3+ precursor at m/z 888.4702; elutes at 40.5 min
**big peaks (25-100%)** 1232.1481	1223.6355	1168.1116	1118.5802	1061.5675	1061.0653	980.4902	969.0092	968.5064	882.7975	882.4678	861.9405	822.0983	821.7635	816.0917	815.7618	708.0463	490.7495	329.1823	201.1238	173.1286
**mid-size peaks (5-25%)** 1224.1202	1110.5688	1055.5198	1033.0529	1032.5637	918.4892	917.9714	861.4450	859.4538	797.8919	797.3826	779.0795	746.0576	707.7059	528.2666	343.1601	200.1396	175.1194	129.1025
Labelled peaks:
ion	m/z
y1 +R	175.12
y8	980.49
y8^2	490.75
y14^2	861.45
y16^2 +TI	968.51
y17^2 +K	1032.56
y18^2 +G	1061.07
y19^2 +D	1118.58
y20^2 +V	1168.11
y20^3	779.08
y21^2 +Q	1232.15
y21^3	821.76
y22^3 +I	859.45
b2 +SI	201.12
b3 +Q	329.18
y21-NH3^2	1223.64
a2	173.13
precursor-H2O^3	882.47
precursor-NH3^3	882.80
internal KA	200.14
internal QVD	343.16
y21^3 M+1	822.10
y14^2 M+1	861.94
y16^2 M+1	969.01
y18^2 M+1	1061.57
Possible identities: {"SIQVDGKTIKAQIWDTAGQERYR": 0.99}
Modified residues: none | Molecular formula: C116H187N35O37 | Cleavages seen: 10 of 22 | Observed mass: 2662.389 Da | Order not shown by the fragments: T8-I9, K10-D15, T16-Y22

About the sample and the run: The sample comes from Homo sapiens. Proteins were subjected to digestion with trypsin. Peptide fragmentation: HCD.